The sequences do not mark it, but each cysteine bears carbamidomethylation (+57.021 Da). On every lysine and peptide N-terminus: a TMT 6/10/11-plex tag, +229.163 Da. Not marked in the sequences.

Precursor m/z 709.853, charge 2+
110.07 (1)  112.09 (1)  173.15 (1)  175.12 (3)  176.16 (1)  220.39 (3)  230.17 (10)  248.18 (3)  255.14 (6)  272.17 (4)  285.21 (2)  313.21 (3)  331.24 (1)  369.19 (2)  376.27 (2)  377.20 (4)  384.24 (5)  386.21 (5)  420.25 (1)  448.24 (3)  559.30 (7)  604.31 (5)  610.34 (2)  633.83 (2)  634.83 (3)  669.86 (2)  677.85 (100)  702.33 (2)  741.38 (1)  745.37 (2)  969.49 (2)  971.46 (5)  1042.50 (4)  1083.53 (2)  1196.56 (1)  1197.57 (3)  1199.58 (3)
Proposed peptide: M[Oxidation]APEMVENPR 99%
Modified residues: oxidation on M1
Matched intensity: 79%
Bonds covered: 6 of 9
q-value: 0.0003
Specificity: one end was not made by the enzyme
Residues the ladder does not order: P3-E4, M5-E7
Matched peaks:
ion	m/z
immonium R-NH3	112.09
y1	175.12
intact tag	230.17
y2-NH3	255.14
y2	272.17
y3-NH3	369.19
b1	377.20
b2-CH4SO	384.24
y3	386.21
a2	420.25
b2	448.24
b4-CH4SO	610.34
parent-CH4SO++	677.85
b5-CH4SO	741.38
y6	745.37
b7-CH4SO	969.49
y8	971.46
y9	1042.50
b8-CH4SO	1083.53

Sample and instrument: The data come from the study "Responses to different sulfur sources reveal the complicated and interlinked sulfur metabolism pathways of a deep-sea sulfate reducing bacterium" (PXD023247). Species of origin: Oceanidesulfovibrio marinus. Sample conditions: run type: fraction series; strain: CS1; material: cells. The digesting enzyme was trypsin. Instrument: Q Exactive Plus, HCD.